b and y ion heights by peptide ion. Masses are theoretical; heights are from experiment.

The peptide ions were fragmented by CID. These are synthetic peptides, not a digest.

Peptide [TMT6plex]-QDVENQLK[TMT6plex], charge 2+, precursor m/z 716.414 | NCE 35
358.23	232	b1
376.28	441	y1
473.26	999	b2
489.36	441	y2
537.80	93	y7^2+
572.32	349	b3
617.42	209	y3
701.37	697	b4
731.46	325	y4
815.41	116	b5
860.50	349	y5
943.47	395	b6
959.57	767	y6
1056.55	325	b7
1074.60	465	y7

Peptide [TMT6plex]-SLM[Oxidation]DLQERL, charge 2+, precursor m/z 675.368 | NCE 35
273.16	10	y4^2+
288.20	80	y2
317.20	60	b1
329.70	20	y5^2+
387.21	10	y6^2+
417.25	20	y3
430.29	100	b2
460.73	10	y7^2+
517.27	10	y8^2+
545.30	190	y4
577.32	120	b3
609.82	639	b8^2+
658.39	999	y5
692.35	519	b4
773.42	20	y6
805.43	60	b5
920.45	40	y7
933.49	90	b6
1033.53	50	y8
1062.53	130	b7

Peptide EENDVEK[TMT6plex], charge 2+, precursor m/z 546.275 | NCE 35
259.09	20	b2
376.28	420	y1
417.23	50	y5^2+
481.75	10	y6^2+
488.16	50	b4
505.32	999	y2
587.23	180	b5
604.39	100	y3
716.27	60	b6
719.41	50	y4
833.46	60	y5

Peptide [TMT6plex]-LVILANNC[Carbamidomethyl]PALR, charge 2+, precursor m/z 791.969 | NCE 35
343.25	866	b1
442.32	999	b2
456.29	233	y4
458.23	33	y8^2+
555.41	866	b3
616.32	133	y5
620.85	33	y11^2+
668.49	699	b4
730.37	233	y6
739.53	366	b5
844.41	333	y7
853.57	166	b6
915.45	533	y8
967.61	100	b7
1028.53	500	y9
1127.64	166	b8
1141.61	366	y10
1224.70	67	b9
1240.68	233	y11
1408.82	33	b11

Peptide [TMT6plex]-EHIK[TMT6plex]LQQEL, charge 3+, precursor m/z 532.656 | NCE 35
305.18	23	b3^2+
389.20	70	y3
483.81	883	b4^2+
496.27	139	b2
517.26	116	y4
540.35	325	b5^2+
604.38	999	b6^2+
630.35	46	y5
668.41	465	b7^2+
732.93	139	b8^2+
987.60	23	y6

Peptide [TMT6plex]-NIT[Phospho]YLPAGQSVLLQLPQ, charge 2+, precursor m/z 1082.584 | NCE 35
357.21	151	y3
457.30	30	b2
485.27	91	y4
598.36	91	y5
711.44	151	y6
801.37	484	b4
897.54	121	y8
914.46	999	b5
1011.51	91	b6
1025.60	121	y9
1250.71	635	y12
1267.63	151	b9
1363.79	393	y13
1453.73	151	b11
1566.81	151	b12
1679.90	212	b13
1807.96	363	b14
1921.04	635	b15

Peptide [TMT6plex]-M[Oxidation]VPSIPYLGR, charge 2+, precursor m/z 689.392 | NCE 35
345.22	20	y3
377.21	230	b1
476.27	220	b2
605.34	180	y5
660.36	80	b4
718.42	40	y6
773.44	250	b5
805.46	30	y7
902.51	999	y8
1001.58	250	y9
1033.56	60	b7
1146.64	30	b8
1203.66	50	b9

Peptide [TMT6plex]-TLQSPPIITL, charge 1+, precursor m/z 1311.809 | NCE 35
444.30	70	b2
556.37	20	y5
572.36	330	b3
653.42	460	y6
659.39	609	b4
740.46	30	y7
756.45	30	b5
853.50	30	b6
868.51	20	y8
966.58	559	b7
981.60	20	y9
1079.67	999	b8
1180.71	380	b9

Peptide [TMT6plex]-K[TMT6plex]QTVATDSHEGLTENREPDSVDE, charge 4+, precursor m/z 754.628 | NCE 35
263.09	63	y2
408.77	32	b3^2+
449.19	16	y4
458.31	32	b4^2+
476.27	111	b9^3+
493.82	32	b5^2+
519.29	285	b10^3+
538.29	365	b11^3+
544.35	16	b6^2+
576.26	254	y15^3+
587.43	16	b1
595.25	32	y10^2+
601.86	999	b7^2+
609.67	95	b13^3+
643.61	48	y17^3+
645.78	190	y11^2+
652.69	95	b14^3+
661.27	190	y6
690.70	111	b15^3+
700.97	48	y19^3+
713.91	460	b9^2+
715.49	32	b2
730.83	32	y13^2+
733.99	79	y20^3+
742.73	159	b16^3+
767.68	32	y21^3+
778.43	79	b10^2+
785.75	951	b17^3+
790.31	32	y7
795.35	16	y14^2+
806.94	16	b11^2+
816.53	16	b3
818.10	48	b18^3+
856.44	317	b19^3+
863.48	32	b12^2+
885.45	222	b20^3+
907.40	285	y16^2+
914.00	48	b13^2+
915.60	16	b4
918.48	444	b21^3+
946.41	32	y8
956.82	349	b22^3+
978.53	32	b14^2+
1060.45	79	y9
1189.50	48	y10
1290.54	79	y11
1460.65	48	y13
1589.69	16	y14

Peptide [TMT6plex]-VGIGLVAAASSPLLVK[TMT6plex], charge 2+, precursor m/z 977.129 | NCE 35
329.24	100	b1
376.28	460	y1
386.26	200	b2
475.34	300	y2
499.34	290	b3
556.37	390	b4
557.86	50	y9^2+
588.43	270	y3
642.91	40	y11^2+
669.45	759	b5
701.51	40	y4
768.52	999	b6
798.57	939	y5
839.56	799	b7
885.60	460	y6
910.59	849	b8
981.63	300	b9
1043.67	639	y8
1068.66	400	b10
1114.70	599	y9
1155.69	290	b11
1185.74	969	y10
1284.81	470	y11
1365.83	130	b13
1397.89	100	y12
1454.91	440	y13
1478.91	210	b14
1568.00	60	y14
1577.98	350	b15
1625.02	270	y15

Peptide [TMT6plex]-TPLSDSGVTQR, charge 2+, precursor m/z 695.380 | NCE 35
303.18	120	y2
331.22	370	b1
404.23	10	y3
530.28	30	y10^2+
541.35	50	b3
560.32	20	y5
628.39	30	b4
647.35	999	y6
743.41	729	b5
762.37	30	y7
830.45	20	b6
849.41	60	y8
887.47	40	b7
962.49	10	y9
986.54	100	b8
1059.54	739	y10
1087.58	30	b9
1215.64	40	b10

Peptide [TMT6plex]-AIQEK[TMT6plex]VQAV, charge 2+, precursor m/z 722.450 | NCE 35
301.21	90	b1
414.29	100	b2
514.83	220	b5^2+
515.81	20	y7^2+
542.35	70	b3
564.36	340	b6^2+
572.35	50	y8^2+
628.39	999	b7^2+
663.91	789	b8^2+
671.39	140	b4
773.51	130	y5
902.55	90	y6
1028.65	40	b5
1030.61	150	y7
1127.72	60	b6
1143.69	140	y8

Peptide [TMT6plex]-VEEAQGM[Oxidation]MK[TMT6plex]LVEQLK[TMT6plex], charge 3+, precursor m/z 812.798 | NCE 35
376.28	250	y1
587.32	125	b3
617.42	125	y3
658.36	125	b4
746.46	250	y4
786.42	999	b5
796.43	125	b10^2+
797.48	125	y9^2+
845.53	250	y5
845.97	125	b11^2+
910.49	125	b12^2+
958.61	250	y6
974.52	125	b13^2+

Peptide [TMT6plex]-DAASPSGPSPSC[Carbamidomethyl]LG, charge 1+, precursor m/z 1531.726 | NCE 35
487.27	90	b3
533.24	130	y5
574.30	260	b4
620.27	10	y6
671.36	30	b5
717.32	90	y7
758.39	240	b6
774.35	180	y8
815.41	210	b7
861.38	60	y9
912.46	40	b8
958.43	999	y10
999.49	460	b9
1045.46	240	y11
1096.55	20	b10
1116.50	30	y12
1183.58	150	b11
1187.54	60	y13
1343.61	270	b12
1456.69	400	b13